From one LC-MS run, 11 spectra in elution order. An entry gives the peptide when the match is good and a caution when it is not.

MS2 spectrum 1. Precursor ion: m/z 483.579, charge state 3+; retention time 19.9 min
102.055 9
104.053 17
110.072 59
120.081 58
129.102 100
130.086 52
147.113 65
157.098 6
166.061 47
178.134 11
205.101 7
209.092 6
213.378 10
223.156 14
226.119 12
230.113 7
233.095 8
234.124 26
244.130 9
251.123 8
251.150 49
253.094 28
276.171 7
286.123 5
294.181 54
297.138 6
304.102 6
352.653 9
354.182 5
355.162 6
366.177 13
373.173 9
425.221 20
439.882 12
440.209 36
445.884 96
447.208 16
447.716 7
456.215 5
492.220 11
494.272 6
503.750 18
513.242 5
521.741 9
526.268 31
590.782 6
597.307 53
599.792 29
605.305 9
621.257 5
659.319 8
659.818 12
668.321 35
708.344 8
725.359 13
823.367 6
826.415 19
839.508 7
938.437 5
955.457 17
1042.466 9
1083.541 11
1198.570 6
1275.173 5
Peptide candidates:
  IHDKETQATMFK	0.99
Fragment annotation:
| m/z | ion |
|---|---|
| 102.055 | immonium E |
| 104.053 | immonium M |
| 110.072 | immonium H |
| 120.081 | immonium F |
| 129.102 | y1-H2O |
| 130.086 | y1-NH3 |
| 147.113 | y1 |
| 205.101 | int TM-CO |
| 223.156 | a2 |
| 230.113 | int TQ |
| 233.095 | int TM |
| 244.130 | int DK |
| 251.150 | b2 |
| 253.094 | int HD |
| 276.171 | y2-H2O |
| 294.181 | y2 |
| 354.182 | y6-H2O(2+) |
| 355.162 | int DKE-H2O |
| 366.177 | b3 |
| 373.173 | int DKE |
| 425.221 | y3 |
| 445.884 | y11(3+) |
| 494.272 | b4 |
| 503.750 | b9-H2O(2+) |
| 526.268 | y4 |
| 590.782 | y10-H2O(2+) |
| 597.307 | y5 |
| 599.792 | y10(2+) |
| 605.305 | b5-H2O |
| 659.319 | y11-H2O(2+) |
| 659.818 | y11-H2O(2+) M+1 |
| 668.321 | y11(2+) |
| 708.344 | y6-NH3 |
| 725.359 | y6 |
| 826.415 | y7 |
| 938.437 | y8-NH3 |
| 955.457 | y8 |
| 1083.541 | y9 |
| 1198.570 | y10 |

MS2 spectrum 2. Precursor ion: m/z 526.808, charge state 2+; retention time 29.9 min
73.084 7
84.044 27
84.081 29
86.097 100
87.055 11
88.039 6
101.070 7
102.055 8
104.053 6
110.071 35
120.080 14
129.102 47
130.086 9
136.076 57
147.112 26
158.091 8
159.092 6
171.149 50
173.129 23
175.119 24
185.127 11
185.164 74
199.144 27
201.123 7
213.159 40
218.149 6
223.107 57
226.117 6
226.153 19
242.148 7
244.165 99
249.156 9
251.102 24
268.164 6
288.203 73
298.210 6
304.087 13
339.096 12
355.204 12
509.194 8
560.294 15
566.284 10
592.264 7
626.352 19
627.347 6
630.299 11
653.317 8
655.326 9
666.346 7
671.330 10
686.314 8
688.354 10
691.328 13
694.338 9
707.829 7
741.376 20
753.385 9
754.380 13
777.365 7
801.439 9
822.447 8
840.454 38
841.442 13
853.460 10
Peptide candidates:
  LVVDTGLHAK	0.70
  LVVDTGIHAK	0.25
Fragment annotation, assuming the first:
| m/z | ion |
|---|---|
| 84.081 | immonium K-NH3 |
| 86.097 | immonium L/I |
| 88.039 | immonium D |
| 110.071 | immonium H |
| 129.102 | y1-H2O |
| 130.086 | y1-NH3 |
| 147.112 | y1 |
| 185.164 | a2 |
| 201.123 | y2-NH3 |
| 213.159 | b2 |
| 218.149 | y2 |
| 355.204 | y3 |
| 626.352 | y6 |
| 741.376 | y7 |
| 822.447 | y8-H2O |
| 840.454 | y8 |

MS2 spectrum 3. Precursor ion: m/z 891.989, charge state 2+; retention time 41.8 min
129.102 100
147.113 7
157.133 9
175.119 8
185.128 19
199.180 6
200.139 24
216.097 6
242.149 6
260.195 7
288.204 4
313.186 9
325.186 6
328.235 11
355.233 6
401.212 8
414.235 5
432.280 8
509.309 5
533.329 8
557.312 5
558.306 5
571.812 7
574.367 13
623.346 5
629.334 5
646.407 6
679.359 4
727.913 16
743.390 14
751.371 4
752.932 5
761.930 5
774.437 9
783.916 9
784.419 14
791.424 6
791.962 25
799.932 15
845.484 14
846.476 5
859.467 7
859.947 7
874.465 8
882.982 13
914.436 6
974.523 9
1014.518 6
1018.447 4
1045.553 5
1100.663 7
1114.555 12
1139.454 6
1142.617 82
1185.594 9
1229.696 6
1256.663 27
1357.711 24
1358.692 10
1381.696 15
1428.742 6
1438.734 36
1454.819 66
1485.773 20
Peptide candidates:
  ALIGATNPAEAAEGTIRK	0.99
Fragment annotation:
| m/z | ion |
|---|---|
| 129.102 | y1-H2O |
| 147.113 | y1 |
| 157.133 | a2 |
| 185.128 | b2 |
| 242.149 | int IGA |
| 355.233 | b4 |
| 509.309 | b6-H2O |
| 571.812 | y11(2+) |
| 574.367 | y5 |
| 623.346 | b7-H2O |
| 679.359 | y13(2+) |
| 743.390 | y15(2+) |
| 774.437 | y7 |
| 791.424 | y16-NH3(2+) |
| 799.932 | y16(2+) |
| 845.484 | y8 |
| 882.982 | p-H2O(2+) |
| 974.523 | y9 |
| 1045.553 | y10 |
| 1142.617 | y11 |
| 1256.663 | y12 |
| 1357.711 | y13 |
| 1428.742 | y14 |
| 1485.773 | y15 |
Probable co-eluting peptide: NTKGPVASIYYQGLDR/2 at m/z 891.46, with y1 175.119, b2 216.097, b4 401.212, y6 751.371, y7 914.436, y9 1114.555, y10 1185.594, y13 1438.734

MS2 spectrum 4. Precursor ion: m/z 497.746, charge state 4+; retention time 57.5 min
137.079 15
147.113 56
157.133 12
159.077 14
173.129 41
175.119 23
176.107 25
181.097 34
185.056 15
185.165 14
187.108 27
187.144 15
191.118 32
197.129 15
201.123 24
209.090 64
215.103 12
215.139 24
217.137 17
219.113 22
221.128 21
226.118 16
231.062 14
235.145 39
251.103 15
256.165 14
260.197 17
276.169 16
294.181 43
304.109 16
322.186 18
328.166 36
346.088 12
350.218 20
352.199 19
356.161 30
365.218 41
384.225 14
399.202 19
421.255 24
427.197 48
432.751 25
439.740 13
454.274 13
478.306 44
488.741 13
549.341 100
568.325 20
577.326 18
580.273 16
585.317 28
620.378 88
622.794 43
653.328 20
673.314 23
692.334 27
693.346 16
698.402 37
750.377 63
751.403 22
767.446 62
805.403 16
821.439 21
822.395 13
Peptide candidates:
  VIHAFYDDDDVLMHAVK	0.90
Fragment annotation:
| m/z | ion |
|---|---|
| 147.113 | y1 |
| 185.165 | a2 |
| 350.218 | b3 |
| 421.255 | b4 |
| 454.274 | y4 |
| 568.325 | b5 |
| 585.317 | y5 |
| 698.402 | y6 |

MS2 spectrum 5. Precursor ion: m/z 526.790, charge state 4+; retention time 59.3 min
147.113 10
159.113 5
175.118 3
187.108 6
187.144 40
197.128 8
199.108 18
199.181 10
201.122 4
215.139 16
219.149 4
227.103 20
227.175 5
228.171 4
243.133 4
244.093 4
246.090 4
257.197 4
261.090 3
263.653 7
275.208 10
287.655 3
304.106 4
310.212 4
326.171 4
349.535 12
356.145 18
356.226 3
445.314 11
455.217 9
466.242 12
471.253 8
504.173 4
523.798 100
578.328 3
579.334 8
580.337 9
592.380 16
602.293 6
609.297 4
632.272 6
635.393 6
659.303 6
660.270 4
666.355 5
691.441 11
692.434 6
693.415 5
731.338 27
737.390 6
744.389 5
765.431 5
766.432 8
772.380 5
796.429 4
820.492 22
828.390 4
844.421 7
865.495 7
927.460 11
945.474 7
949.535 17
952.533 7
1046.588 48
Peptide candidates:
  VKQDMEITIPEEVFGIKK	0.99
Fragment annotation:
| m/z | ion |
|---|---|
| 147.113 | y1 |
| 187.144 | int IT-CO |
| 197.128 | int IT-H2O |
| 199.108 | int PE-CO |
| 215.139 | int IT |
| 227.103 | int PE |
| 228.171 | b2 |
| 243.133 | int EI |
| 244.093 | int QD |
| 257.197 | y2-H2O |
| 261.090 | int ME |
| 275.208 | y2 |
| 349.535 | y9(3+) |
| 356.145 | int PEE |
| 356.226 | b3 |
| 445.314 | y4 |
| 455.217 | int PEEV |
| 471.253 | b4 |
| 504.173 | int QDME |
| 523.798 | y9(2+) |
| 580.337 | y10(2+) |
| 592.380 | y5 |
| 602.293 | b5 |
| 659.303 | int PEEVFG |
| 691.441 | y6 |
| 731.338 | b6 |
| 820.492 | y7 |
| 844.421 | b7 |
| 927.460 | b8-H2O |
| 945.474 | b8 |
| 949.535 | y8 |
| 1046.588 | y9 |

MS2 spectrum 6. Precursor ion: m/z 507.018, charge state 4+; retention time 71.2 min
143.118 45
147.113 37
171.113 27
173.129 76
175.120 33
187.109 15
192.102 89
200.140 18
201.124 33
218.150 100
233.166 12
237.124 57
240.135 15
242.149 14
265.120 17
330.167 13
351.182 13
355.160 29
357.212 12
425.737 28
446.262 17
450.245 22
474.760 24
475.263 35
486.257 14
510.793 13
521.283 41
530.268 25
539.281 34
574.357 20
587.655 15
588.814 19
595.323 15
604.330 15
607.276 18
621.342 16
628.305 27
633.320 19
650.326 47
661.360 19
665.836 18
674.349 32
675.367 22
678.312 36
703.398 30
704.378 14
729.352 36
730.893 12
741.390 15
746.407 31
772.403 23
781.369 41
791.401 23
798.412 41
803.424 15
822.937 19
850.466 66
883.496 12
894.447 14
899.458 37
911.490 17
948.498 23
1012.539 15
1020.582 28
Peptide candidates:
  YTADRDGILGIFEKLDAK	0.90
Fragment annotation:
| m/z | ion |
|---|---|
| 147.113 | y1 |
| 200.140 | y2-H2O |
| 201.124 | y2-NH3 |
| 218.150 | y2 |
| 237.124 | a2 |
| 265.120 | b2 |
| 357.212 | int KLD |
| 425.737 | y7(2+) |
| 446.262 | y4 |
| 486.257 | int EKLD |
| 510.793 | y9(2+) |
| 574.357 | y5 |
| 587.655 | y16(3+) |
| 607.276 | b5 |
| 621.342 | y17(3+) |
| 703.398 | y6 |
| 850.466 | y7 |
| 1020.582 | y9 |
Probable co-eluting peptide: AVTPEQIMEAFQR/3 at m/z 507.26, with b2 171.113, y1 175.120, y3 450.245, y4 521.283, y5 650.326, y6 781.369, y7 894.447

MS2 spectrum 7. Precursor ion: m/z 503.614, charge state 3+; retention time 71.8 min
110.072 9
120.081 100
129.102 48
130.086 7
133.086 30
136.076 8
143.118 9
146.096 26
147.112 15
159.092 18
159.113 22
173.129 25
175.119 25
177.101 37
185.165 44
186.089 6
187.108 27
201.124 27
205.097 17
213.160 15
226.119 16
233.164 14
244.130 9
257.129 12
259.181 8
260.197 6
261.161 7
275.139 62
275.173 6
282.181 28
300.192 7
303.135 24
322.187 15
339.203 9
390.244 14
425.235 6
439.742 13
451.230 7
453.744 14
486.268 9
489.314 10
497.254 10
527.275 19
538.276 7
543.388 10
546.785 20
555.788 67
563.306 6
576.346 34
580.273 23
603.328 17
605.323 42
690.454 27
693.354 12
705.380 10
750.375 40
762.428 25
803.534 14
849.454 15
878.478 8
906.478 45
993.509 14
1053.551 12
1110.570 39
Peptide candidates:
  VSLVGFGSWSVSKR	0.99
Fragment annotation:
| m/z | ion |
|---|---|
| 120.081 | immonium F |
| 159.092 | immonium W |
| 159.113 | a2 |
| 173.129 | int SL-CO |
| 175.119 | y1 |
| 177.101 | int GF-CO |
| 185.165 | int LV-CO |
| 187.108 | b2 |
| 201.124 | int SL |
| 205.097 | int GF |
| 213.160 | int LV |
| 282.181 | b3-H2O |
| 300.192 | b3 |
| 390.244 | y3 |
| 425.235 | y7(2+) |
| 453.744 | y8(2+) |
| 489.314 | y4 |
| 527.275 | y9(2+) |
| 546.785 | y10-H2O(2+) |
| 555.788 | y10(2+) |
| 576.346 | y5 |
| 605.323 | y11(2+) |
| 705.380 | y13(2+) |
| 762.428 | y6 |
| 849.454 | y7 |
| 906.478 | y8 |
| 1053.551 | y9 |
| 1110.570 | y10 |

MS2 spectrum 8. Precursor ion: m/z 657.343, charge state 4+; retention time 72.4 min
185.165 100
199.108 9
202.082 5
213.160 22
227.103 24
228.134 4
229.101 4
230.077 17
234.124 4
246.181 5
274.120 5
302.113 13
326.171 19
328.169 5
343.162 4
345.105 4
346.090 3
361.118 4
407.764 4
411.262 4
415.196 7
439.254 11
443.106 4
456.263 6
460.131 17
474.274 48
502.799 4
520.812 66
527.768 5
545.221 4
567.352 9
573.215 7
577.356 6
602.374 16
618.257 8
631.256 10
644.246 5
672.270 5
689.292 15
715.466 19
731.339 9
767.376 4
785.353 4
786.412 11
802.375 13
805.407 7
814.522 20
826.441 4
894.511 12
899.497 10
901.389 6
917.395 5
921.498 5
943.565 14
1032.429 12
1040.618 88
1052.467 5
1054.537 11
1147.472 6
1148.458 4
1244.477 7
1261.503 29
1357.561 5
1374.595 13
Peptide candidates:
  VINDDDIAKEMNDLPEVLKPMVK	0.99
Fragment annotation:
| m/z | ion |
|---|---|
| 185.165 | a2 |
| 199.108 | int PE-CO |
| 202.082 | int ND-CO |
| 213.160 | b2 |
| 227.103 | int PE |
| 228.134 | int IN |
| 229.101 | int PM |
| 230.077 | int ND |
| 246.181 | y2 |
| 326.171 | int DLP |
| 328.169 | int PMV |
| 343.162 | int IND |
| 345.105 | int NDD |
| 346.090 | int DDD |
| 361.118 | int MND |
| 407.764 | y7(2+) |
| 439.254 | int LPEV |
| 456.263 | y4-H2O |
| 460.131 | int NDDD |
| 474.274 | y4 |
| 520.812 | y9(2+) |
| 567.352 | int PEVLK |
| 577.356 | y10(2+) |
| 602.374 | y5 |
| 805.407 | y21(3+) |
| 814.522 | y7 |
| 921.498 | y16(2+) |
| 943.565 | y8 |
| 1040.618 | y9 |

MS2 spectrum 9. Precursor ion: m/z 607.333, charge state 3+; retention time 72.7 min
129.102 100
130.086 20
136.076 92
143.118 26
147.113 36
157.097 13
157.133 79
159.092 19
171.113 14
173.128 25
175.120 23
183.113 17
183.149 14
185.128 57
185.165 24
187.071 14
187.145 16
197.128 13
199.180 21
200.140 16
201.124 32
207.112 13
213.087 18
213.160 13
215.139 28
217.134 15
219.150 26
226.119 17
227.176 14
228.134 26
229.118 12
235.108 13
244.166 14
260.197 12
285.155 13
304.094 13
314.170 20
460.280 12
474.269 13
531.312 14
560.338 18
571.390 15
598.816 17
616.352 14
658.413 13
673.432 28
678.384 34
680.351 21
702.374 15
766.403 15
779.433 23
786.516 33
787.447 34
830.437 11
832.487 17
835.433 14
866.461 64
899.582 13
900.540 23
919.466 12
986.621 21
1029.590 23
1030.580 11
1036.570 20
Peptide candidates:
  IAETLNAAGISTFAELAK	0.99
Fragment annotation:
| m/z | ion |
|---|---|
| 129.102 | y1-H2O |
| 130.086 | y1-NH3 |
| 147.113 | y1 |
| 157.133 | a2 |
| 185.128 | b2 |
| 200.140 | y2-H2O |
| 201.124 | y2-NH3 |
| 314.170 | b3 |
| 460.280 | y4 |
| 531.312 | y5 |
| 678.384 | y6 |
| 766.403 | b8-H2O |
| 779.433 | y7 |
| 866.461 | y8 |
| 1036.570 | y10 |

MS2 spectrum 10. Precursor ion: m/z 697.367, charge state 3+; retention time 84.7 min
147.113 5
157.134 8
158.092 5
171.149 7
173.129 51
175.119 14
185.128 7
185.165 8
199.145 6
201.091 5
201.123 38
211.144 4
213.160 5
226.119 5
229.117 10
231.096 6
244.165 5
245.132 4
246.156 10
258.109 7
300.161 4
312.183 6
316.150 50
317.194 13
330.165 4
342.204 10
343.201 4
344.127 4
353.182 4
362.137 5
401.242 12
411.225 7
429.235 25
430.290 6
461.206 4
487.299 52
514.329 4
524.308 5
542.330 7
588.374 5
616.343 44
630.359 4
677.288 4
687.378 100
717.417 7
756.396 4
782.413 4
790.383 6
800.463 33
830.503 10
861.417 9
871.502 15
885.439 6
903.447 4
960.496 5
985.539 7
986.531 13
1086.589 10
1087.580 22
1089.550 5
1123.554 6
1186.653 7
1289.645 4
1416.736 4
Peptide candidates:
  EGAIAIAPIMYVALSYDHR	0.90
Fragment annotation:
| m/z | ion |
|---|---|
| 158.092 | y1-NH3 |
| 175.119 | y1 |
| 258.109 | b3 |
| 312.183 | y2 |
| 353.182 | b4-H2O |
| 677.288 | y5 |
| 790.383 | y6 |
| 861.417 | y7 |
| 960.496 | y8 |
| 1123.554 | y9 |
Probable co-eluting peptide: SIDIIMTEVTNAIAEGLAAR/3 at m/z 696.70, with b2 201.123, y2 246.156, b3 316.150, y3 317.194, b4 429.235, y5 487.299, y6 616.343, y7 687.378, y8 800.463, y9 871.502, b8 903.447, y10 985.539, y11 1086.589

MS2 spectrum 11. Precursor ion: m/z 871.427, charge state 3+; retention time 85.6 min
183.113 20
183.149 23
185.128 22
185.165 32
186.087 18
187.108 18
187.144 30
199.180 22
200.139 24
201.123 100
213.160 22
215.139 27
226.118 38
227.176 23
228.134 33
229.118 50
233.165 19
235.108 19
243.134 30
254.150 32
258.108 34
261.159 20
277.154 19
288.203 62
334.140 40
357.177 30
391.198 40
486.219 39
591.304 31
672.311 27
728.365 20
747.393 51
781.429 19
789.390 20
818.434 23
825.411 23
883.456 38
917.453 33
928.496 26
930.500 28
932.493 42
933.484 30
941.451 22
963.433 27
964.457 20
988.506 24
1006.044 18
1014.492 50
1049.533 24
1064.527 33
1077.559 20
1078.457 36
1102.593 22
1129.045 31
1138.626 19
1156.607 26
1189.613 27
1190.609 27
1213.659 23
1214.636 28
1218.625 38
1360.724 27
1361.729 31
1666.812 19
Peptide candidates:
  DLQEVFDVYDAVTEKIEVENEK	0.90
Fragment annotation:
| m/z | ion |
|---|---|
| 201.123 | a2 |
| 229.118 | b2 |
| 357.177 | b3 |
| 486.219 | b4 |
| 1014.492 | y17(2+) |
| 1218.625 | y10 |
| 1666.812 | y14 |

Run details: Biological source: Maribacter sp. MAR_2009_72. The study asks how particle-associated Maribacter strains degrade laminarin without a canonical polysaccharide utilization locus. Maribacter sp. MAR_2009_72 was grown on limiting casamino acids alone or with added laminarin, glucose or galactose, in triplicate cultures, and whole-cell proteomes were compared. Conditions of this sample: strain: MAR_2009_72 (DSM 29384); material: cells; medium: HaHa_100V with 0.3 g/L casamino acids; treatment: galactose; dose: 2 g/L; time: harvest at OD600 0.25. The protease used was trypsin. Instrument: Q Exactive HF, HCD.